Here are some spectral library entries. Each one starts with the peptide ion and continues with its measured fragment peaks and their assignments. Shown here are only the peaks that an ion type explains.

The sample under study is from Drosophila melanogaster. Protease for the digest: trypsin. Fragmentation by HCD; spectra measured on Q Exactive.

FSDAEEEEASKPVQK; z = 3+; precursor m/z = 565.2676
101.071 5 imm(Q)
102.055 10 imm(E)
120.081 100 imm(F)
129.102 16 y_1-H2O
130.086 7 y_1-NH3
147.113 9 y_1
159.076 6 internal-AS
169.133 7 internal-PV-CO
173.092 4 internal-AE-CO
187.071 7 internal-DA
197.128 5 internal-PV
201.087 6 internal-AE
203.066 5 internal-SD
207.113 21 a_2
235.108 6 b_2
241.081 6 internal-EE-H2O
257.160 4 y_2-H2O
258.145 6 y_2-NH3
259.093 8 internal-EE
274.104 5 internal-SDA
275.172 4 y_2
316.114 4 internal-DAE
325.187 5 internal-PVQ
330.129 3 internal-AEE
332.125 3 b_3-H2O
471.292 22 y_4
599.390 3 y_5
686.421 7 y_6
730.344 5 y_13 2+
757.459 8 y_7
773.863 4 y_14 2+
886.505 8 y_8
1015.542 8 y_9
1144.587 4 y_10
Confidence in the match: 99%

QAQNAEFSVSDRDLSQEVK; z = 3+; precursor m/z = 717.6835
101.071 63 a_1
102.055 20 imm(E)
120.081 100 imm(F)
129.102 56 y_1-H2O
130.086 30 y_1-NH3
147.113 61 y_1
158.092 9 internal-NA-CO
172.108 28 a_2
173.128 30 internal-LS-CO
182.092 33 b_2-H2O
183.076 26 b_2-NH3
186.087 13 internal-NA
200.102 34 b_2
201.123 17 internal-LS
243.108 12 internal-QN
246.181 46 y_2
310.150 9 b_3-H2O
311.135 32 b_3-NH3
314.146 9 internal-AQN
328.161 10 b_3
357.214 10 y_3-H2O
425.178 16 b_4-NH3
487.767 9 y_8 2+
496.214 25 b_5-NH3
588.796 11 y_10 2+
624.276 10 b_6-H2O
638.334 10 y_11 2+
681.846 22 y_12 2+
711.677 37 parent-H2O 3+
755.381 41 y_13 2+
819.900 26 y_14 2+
855.419 26 y_15 2+
879.900 9 b_16-H2O 2+
912.442 22 y_16 2+
944.425 24 b_17-H2O 2+
967.962 16 y_17-NH3 2+
976.470 12 y_17 2+
Confidence in the match: 99%

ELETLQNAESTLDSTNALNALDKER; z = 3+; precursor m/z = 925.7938
101.071 20 imm(Q)
102.055 47 a_1
175.119 34 y_1
215.139 100 a_2
225.123 40 b_2-H2O
243.133 49 b_2
330.165 24 internal-TLD
354.166 25 b_3-H2O
372.176 17 b_3
432.255 47 y_3
455.213 45 b_4-H2O
473.220 19 b_4
547.287 19 y_4
731.408 19 y_6
845.450 29 y_7
874.448 18 y_16 2+
938.967 16 y_17 2+
939.464 20 y_17 2+ M+1
958.530 22 y_8
974.480 22 y_18 2+
1029.575 18 y_9
1031.510 25 y_19 2+
1087.022 33 y_20-NH3 2+
1095.535 19 y_20 2+
1143.610 21 y_10
1331.685 24 y_12
1446.720 24 y_13
Confidence in the match: 99%

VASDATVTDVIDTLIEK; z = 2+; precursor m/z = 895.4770
129.102 23 y_1-H2O
130.086 10 y_1-NH3
143.118 43 a_2
147.113 21 y_1
159.078 13 internal-AS
171.113 65 b_2
173.091 14 internal-AT
173.128 25 internal-TV-CO
197.129 19 internal-TL-H2O
201.124 29 internal-TV
203.066 22 internal-SD
215.139 14 internal-TL
229.118 10 internal-ID
256.092 14 internal-ASD-H2O
258.144 37 b_3
274.103 53 internal-ASD
276.156 22 y_2
312.155 13 internal-IDT-H2O
316.148 16 internal-VTD
330.166 16 internal-IDT
345.139 35 internal-ASDA
355.160 14 b_4-H2O
373.171 29 b_4
375.149 15 internal-SDAT
389.239 32 y_3
416.212 17 a_5
443.253 12 internal-IDTL
444.207 11 b_5
502.322 22 y_4
527.246 52 b_6-H2O
545.258 18 b_6
603.373 35 y_5
626.315 14 b_7-H2O
718.397 34 y_6
758.391 13 y_14-NH3 2+
831.481 34 y_7
930.557 21 y_8
1045.569 22 y_9
1146.623 100 y_10
1245.696 36 y_11
1346.739 29 y_12
1417.787 11 y_13
Confidence in the match: 99%

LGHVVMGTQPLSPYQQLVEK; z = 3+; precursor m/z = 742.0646
101.071 65 imm(Q)
102.055 24 imm(E)
104.053 29 imm(M)
110.072 50 imm(H)
129.102 40 y_1-H2O
130.086 24 y_1-NH3
136.076 80 imm(Y)
147.113 33 y_1
183.149 92 internal-PL-CO
201.123 27 internal-LS
211.144 52 internal-PL
258.145 22 y_2-H2O
276.156 20 y_2
280.165 19 internal-PLS-H2O
298.176 65 internal-PLS
308.171 62 b_3
375.221 18 y_3
379.245 22 a_4
407.239 59 b_4
453.237 27 b_9-H2O 2+
502.773 47 y_8 2+
506.308 58 b_5
517.240 28 internal-PYQQ
630.324 26 internal-PYQQL
637.348 45 b_6
694.372 25 b_7
744.430 21 y_6
777.406 35 b_8-H2O
795.417 28 b_8
905.463 30 b_9-H2O
907.485 31 y_7
923.478 69 b_9
1004.542 100 y_8
1091.572 74 y_9
1301.709 30 y_11
Confidence in the match: 99%